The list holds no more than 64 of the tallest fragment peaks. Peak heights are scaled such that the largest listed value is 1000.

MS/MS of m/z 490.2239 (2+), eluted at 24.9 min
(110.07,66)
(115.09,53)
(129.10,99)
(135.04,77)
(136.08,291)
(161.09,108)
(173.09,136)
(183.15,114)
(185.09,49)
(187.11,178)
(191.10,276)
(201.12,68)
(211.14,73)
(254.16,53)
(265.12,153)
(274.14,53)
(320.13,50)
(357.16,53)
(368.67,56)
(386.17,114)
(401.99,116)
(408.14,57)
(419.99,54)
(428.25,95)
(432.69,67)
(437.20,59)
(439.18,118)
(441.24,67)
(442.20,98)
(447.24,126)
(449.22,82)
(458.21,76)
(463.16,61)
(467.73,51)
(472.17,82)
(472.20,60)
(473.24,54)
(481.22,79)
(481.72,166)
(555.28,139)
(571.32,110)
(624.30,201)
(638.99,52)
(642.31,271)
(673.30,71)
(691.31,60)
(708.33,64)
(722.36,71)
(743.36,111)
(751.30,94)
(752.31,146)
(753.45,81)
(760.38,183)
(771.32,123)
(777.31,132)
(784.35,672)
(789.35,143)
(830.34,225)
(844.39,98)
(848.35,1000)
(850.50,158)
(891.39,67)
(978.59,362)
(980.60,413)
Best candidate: IPTENSM[Oxidation]TA, probability 99%
Modified residues: oxidation on M7; Precursor error: +0.4 ppm; Intensity explained: 32%; Bond coverage: 5 of 8; From protein: Desmoglein-2 (DSG2, Q14126); Protein positions: 1063-1071; Protein's organism: Homo sapiens; Measured neutral mass: 978.433 Da
Assigned peaks:
- 173.09: y2-H2O
- 183.15: a2
- 191.10: y2
- 211.14: b2
- 274.14: y3-CH4SO
- 320.13: y3-H2O
- 441.24: b4
- 442.20: int. PTEN
- 481.22: precursor-H2O 2+
- 555.28: b5
- 624.30: b6-H2O
- 642.31: b6
- 751.30: y7-H2O
- 789.35: b7
- 848.35: y8-H2O

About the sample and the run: Sample species: Homo sapiens. Recorded for this sample: material: primary tumor tissue (large intestine); clinical group: mucinous adenocarcinoma; extract: HLA class I peptides (W6/32 immunoprecipitation). Digestion protocol: none (no protease). Data were collected on Orbitrap Ascend.